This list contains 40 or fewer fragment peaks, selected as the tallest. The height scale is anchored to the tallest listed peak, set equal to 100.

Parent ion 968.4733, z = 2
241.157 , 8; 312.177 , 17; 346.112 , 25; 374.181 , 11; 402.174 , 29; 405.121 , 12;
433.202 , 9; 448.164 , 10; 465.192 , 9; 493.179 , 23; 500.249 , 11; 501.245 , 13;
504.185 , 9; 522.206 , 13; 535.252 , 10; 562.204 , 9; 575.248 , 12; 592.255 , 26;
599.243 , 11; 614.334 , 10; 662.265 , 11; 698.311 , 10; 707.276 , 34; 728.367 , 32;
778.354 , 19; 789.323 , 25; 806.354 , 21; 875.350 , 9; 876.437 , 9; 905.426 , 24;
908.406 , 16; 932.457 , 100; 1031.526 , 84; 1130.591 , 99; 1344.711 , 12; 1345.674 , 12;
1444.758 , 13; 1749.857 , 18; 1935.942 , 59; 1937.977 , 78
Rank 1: ANC(cam)FVDVVVGFDISTHR
How sure: 99%
PTMs: carbamidomethylation on C3
Formula: C85H130N24O26S
Mass error: +0.6 ppm
Source protein: Collagen alpha-5(VI) chain (Col6a5, A6H584)
Protein positions: 1221-1237
Protein's organism: Mus musculus
Measured neutral mass: 1934.932 Da
Residues whose order the peaks leave open: A1-C3, G10-F11, D12-I13, S14-T15, H16-R17
Annotated peaks:
241.157 , 8 "?"; 312.177 , 17 "y2+"; 346.112 , 25 "b3+"; 374.181 , 11 "?"; 402.174 , 29 "?"; 405.121 , 12 "?";
433.202 , 9 "?"; 448.164 , 10 "?"; 465.192 , 9 "a4+"; 493.179 , 23 "b4+"; 500.249 , 11 "y4+"; 501.245 , 13 "?";
504.185 , 9 "?"; 522.206 , 13 "?"; 535.252 , 10 "?"; 562.204 , 9 "?"; 575.248 , 12 "?"; 592.255 , 26 "b5+";
599.243 , 11 "?"; 614.334 , 10 "?"; 662.265 , 11 "?"; 698.311 , 10 "?"; 707.276 , 34 "b6+"; 728.367 , 32 "y6+";
778.354 , 19 "a7+"; 789.323 , 25 "b7-NH3+"; 806.354 , 21 "b7+"; 875.350 , 9 "?"; 876.437 , 9 "?"; 905.426 , 24 "b8+";
908.406 , 16 "?"; 932.457 , 100 "y8+"; 1031.526 , 84 "y9+"; 1130.591 , 99 "y10+"; 1344.711 , 12 "y12+"; 1345.674 , 12 "?";
1444.758 , 13 "?"; 1749.857 , 18 "?"; 1935.942 , 59 "prec+"; 1937.977 , 78 "?"

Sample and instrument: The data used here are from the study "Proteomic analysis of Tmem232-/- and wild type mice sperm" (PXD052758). Sample organism: Mus musculus. Experimental condition: material: sperm from caudal epididymis; time: 8 weeks old; multiplexed genotypes: Tmem232 knockout and wild type. The proteins had been digested by trypsin. Source instrument: timsTOF Pro. Charge deconvolution was applied to those fragments whose charge was readable.